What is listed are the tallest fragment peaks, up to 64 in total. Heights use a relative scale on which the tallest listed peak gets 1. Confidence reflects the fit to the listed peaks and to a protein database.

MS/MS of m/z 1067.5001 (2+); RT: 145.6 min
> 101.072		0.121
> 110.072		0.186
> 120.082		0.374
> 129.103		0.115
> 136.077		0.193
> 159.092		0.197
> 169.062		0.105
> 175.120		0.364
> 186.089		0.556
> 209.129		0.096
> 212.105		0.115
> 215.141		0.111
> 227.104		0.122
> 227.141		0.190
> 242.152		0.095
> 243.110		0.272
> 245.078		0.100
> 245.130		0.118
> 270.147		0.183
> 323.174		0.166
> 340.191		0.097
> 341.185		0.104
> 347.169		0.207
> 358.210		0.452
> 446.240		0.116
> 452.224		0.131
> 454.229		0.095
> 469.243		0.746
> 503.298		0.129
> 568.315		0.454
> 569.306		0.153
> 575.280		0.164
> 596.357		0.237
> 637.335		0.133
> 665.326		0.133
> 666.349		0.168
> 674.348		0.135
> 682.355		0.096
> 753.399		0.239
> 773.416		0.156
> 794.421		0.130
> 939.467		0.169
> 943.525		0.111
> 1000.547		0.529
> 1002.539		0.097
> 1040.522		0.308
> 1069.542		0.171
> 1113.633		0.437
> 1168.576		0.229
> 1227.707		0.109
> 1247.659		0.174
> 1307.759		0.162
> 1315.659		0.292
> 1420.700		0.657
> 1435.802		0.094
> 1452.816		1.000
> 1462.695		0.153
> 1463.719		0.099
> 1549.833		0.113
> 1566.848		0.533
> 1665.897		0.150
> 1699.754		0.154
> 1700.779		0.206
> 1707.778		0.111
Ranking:
1. GQIEDEFFQTWSYSQLR - 99%
Modified residues: none; Formula: C97H136N24O31; Mass error: +2.5 ppm; Share of listed intensity explained: 25%; Protein: Meiotic sister chromatid recombination protein 1 (CAALFM_CR09140CA, A0A1D8PTW2); Organism: Candida albicans
Peak labels: 101.072 imm Q, 120.082 imm F, 136.077 imm Y, 159.092 imm W, 169.062 b2-NH3, 175.120 y1, 186.089 b2, 503.298 y4, 666.349 y5, 753.399 y6, 939.467 y7, 1040.522 y8, 1168.576 y9, 1315.659 y10, 1462.695 y11

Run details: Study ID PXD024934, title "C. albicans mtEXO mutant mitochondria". The sample was obtained from Candida albicans. Experimental condition: material: isolated mitochondria; extract: FASP trypsin digest. Digestion enzyme: trypsin. Instrument = LTQ Orbitrap Elite; fragmentation = HCD.